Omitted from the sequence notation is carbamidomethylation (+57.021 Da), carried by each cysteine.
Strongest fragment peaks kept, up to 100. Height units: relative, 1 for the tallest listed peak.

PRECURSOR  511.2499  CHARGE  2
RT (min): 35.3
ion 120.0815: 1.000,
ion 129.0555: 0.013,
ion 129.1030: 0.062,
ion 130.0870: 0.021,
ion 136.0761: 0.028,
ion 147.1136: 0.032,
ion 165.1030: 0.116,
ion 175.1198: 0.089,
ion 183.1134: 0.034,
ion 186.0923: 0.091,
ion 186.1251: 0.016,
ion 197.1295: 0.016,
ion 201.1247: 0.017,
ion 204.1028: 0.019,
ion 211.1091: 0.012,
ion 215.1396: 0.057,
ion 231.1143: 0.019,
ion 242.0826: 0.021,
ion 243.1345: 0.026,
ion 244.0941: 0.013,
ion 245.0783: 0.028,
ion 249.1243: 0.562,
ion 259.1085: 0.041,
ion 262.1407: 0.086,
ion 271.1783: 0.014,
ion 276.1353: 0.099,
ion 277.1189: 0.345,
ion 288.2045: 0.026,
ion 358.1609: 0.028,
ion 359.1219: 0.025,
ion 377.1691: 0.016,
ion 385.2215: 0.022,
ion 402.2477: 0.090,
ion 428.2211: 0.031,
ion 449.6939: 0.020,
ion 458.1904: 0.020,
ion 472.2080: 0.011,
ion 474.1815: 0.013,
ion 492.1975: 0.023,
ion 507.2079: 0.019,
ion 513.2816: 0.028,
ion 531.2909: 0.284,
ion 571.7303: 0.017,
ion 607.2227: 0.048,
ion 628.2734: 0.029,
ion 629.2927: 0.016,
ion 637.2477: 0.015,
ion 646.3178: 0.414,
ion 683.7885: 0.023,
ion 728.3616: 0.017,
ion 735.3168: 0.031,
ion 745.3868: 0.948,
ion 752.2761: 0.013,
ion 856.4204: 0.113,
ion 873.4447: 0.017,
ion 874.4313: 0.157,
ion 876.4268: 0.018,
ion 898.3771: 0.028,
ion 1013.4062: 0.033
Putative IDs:
1. FQ[+0.9840]VDENIR | probable
Mods: deamidation on Q2 | Calculated monoisotopic mass: 1020.4876 Da | Explained intensity: 78% | Backbone bonds with an ion: 7 of 7 | Protein match: KICSTOR complex protein ITFG2 (ITFG2, Q969R8) | Location: 344-351 | Measured neutral mass: 1020.485 Da | Residues the ladder does not order: none
Labelled peaks: 175.1198 = y1, 288.2045 = y2, 402.2477 = y3, 531.2909 = y4, 646.3178 = y5, 745.3868 = y6, 874.4313 = y7, 277.1189 = b2, 271.1783 = y2-NH3, 385.2215 = y3-NH3, 513.2816 = y4-H2O, 629.2927 = y5-NH3, 728.3616 = y6-NH3, 856.4204 = y7-H2O, 259.1085 = b2-H2O, 249.1243 = a2, 244.0941 = int(EN), 245.0783 = int(DE), 359.1219 = int(DEN), 458.1904 = int(VDEN), 472.2080 = int(DENI), 120.0815 = imm(F)

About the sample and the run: Species of origin: Homo sapiens. The digesting enzyme was trypsin. MS2 fragmentation method: HCD.